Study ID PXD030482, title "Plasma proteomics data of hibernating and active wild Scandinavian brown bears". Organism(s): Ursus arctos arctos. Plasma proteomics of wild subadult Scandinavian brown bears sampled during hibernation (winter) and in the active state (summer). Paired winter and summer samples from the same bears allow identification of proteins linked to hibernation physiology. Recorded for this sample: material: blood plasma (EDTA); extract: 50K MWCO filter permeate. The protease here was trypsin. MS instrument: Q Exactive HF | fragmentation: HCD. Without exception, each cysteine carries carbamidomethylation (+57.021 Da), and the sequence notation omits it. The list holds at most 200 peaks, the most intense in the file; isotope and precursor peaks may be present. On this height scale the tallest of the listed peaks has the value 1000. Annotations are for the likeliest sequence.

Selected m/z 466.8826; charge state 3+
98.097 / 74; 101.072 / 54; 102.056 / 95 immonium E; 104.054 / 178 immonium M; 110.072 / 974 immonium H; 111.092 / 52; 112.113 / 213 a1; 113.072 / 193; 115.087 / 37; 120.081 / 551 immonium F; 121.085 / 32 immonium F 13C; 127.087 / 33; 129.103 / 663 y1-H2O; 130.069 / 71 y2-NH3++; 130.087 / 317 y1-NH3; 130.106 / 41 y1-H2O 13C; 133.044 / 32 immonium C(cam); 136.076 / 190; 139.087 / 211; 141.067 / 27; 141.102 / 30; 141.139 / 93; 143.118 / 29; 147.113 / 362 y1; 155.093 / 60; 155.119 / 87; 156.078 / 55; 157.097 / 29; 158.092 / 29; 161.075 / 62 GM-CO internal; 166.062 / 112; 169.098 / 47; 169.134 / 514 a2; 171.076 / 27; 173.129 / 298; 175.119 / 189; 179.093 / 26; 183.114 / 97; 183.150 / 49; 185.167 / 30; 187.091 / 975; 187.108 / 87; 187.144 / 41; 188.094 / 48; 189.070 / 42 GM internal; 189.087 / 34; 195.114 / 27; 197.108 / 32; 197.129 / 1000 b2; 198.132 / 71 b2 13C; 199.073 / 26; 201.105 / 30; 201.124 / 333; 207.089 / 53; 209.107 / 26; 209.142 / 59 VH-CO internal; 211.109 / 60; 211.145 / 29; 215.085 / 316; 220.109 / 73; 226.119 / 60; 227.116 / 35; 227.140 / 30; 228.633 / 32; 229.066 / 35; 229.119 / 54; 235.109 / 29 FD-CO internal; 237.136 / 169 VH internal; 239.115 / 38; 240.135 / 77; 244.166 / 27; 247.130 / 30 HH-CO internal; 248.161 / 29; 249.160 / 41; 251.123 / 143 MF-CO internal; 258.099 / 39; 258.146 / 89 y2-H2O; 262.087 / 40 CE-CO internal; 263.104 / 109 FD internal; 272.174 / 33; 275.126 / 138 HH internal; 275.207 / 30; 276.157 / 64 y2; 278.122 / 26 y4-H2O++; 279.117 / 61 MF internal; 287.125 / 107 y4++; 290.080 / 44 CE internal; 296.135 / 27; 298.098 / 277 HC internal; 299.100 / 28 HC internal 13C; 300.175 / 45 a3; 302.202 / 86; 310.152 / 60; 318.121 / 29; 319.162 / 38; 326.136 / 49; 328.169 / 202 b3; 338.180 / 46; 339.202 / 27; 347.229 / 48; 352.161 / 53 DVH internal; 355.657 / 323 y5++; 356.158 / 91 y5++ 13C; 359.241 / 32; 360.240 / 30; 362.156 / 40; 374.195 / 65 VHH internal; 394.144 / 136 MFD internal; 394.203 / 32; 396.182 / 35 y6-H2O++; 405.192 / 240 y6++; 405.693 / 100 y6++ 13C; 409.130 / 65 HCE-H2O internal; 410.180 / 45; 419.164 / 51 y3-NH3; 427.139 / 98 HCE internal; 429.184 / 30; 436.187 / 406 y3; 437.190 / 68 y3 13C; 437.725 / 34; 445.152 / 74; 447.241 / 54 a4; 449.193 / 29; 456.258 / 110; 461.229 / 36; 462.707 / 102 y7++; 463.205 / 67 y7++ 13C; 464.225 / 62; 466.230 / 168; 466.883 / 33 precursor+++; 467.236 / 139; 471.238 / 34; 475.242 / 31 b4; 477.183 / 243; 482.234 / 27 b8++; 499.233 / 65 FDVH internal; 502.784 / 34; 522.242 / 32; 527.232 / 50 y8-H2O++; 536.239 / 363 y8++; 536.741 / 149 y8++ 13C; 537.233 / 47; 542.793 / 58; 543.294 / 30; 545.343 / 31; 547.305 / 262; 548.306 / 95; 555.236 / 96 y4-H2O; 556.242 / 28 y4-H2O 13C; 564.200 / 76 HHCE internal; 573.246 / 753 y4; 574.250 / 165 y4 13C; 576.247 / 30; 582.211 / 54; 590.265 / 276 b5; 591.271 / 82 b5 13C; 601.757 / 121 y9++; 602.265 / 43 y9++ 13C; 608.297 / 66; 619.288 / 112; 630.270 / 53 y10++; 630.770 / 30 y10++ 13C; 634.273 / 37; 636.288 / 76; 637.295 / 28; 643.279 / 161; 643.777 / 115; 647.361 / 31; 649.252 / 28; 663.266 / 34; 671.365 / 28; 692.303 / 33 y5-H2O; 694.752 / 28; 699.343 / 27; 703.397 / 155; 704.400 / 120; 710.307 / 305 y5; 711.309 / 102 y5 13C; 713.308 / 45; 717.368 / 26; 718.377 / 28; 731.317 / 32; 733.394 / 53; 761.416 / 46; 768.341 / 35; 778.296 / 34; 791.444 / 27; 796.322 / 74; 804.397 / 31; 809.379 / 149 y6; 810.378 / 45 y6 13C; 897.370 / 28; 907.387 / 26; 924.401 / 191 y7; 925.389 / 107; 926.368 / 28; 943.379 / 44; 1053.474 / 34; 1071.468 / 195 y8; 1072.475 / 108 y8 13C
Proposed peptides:
1. [Delta:H(2)C(2)]-LGMFDVHHCEK 0.85
Theoretical neutral mass: 1397.6220 Da; Matched intensity: 58%; Bonds covered: 10 of 10; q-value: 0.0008; Order not fixed by the main ion series: none